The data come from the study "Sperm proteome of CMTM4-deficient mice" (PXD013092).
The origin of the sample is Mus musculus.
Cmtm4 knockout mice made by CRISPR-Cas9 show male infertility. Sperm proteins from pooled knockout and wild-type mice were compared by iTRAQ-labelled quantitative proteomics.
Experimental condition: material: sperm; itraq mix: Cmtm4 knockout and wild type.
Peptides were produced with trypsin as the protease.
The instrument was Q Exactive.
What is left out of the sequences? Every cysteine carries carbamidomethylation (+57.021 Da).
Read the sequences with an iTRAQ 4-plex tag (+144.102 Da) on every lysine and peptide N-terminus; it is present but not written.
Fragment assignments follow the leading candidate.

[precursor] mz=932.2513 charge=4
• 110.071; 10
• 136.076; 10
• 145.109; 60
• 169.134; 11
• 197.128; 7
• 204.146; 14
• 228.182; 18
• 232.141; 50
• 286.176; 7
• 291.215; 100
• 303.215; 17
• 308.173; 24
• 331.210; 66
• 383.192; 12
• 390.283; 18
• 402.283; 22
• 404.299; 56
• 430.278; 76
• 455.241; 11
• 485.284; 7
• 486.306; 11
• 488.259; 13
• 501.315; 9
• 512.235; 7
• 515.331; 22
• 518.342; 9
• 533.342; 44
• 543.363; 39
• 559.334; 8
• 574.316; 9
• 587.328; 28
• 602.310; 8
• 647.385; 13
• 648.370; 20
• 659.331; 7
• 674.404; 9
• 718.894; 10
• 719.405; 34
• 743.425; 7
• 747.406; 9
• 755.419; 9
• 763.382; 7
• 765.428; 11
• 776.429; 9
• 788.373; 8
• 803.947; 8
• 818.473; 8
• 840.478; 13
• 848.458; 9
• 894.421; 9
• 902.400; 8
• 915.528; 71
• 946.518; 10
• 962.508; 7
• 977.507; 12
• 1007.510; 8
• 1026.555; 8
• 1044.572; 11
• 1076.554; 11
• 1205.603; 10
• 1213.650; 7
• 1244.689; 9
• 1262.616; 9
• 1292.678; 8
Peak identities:
y1	291.215
y2	404.299
y3	533.342
y4	648.370
y5	719.405
y6	818.473
y7	915.528
y8	1044.572
y10	1244.689
y12++	840.478
y14++	946.518
b1	232.141
b2	331.210
b3	430.278
b4	543.363
b5	674.404
b12++	718.894
b13++	747.406
b14++	803.947
y3-H2O	515.331
y8-H2O	1026.555
b6-H2O	743.425
a1	204.146
a2	303.215
a3	402.283
int. PV-CO	169.134
int. PV	197.128
int. HLG	308.173
int. PDGI	383.192
int. PDK	485.284
int. PVADE	512.235
imm(H)	110.071
imm(Y)	136.076
cleaved tag	145.109
Candidate: SVVLMSHLGRPDGIPMPDKYSLEPVADELK
Posterior probability: 99%
Modifications: only the fixed ones
Chemical formula: C158[13C]9H273N40[15N]3O48S2
Calculated monoisotopic mass: 3724.9898 Da
Mass error: -3.7 ppm
Species: Mus musculus
Precursor neutral mass: 3724.976 Da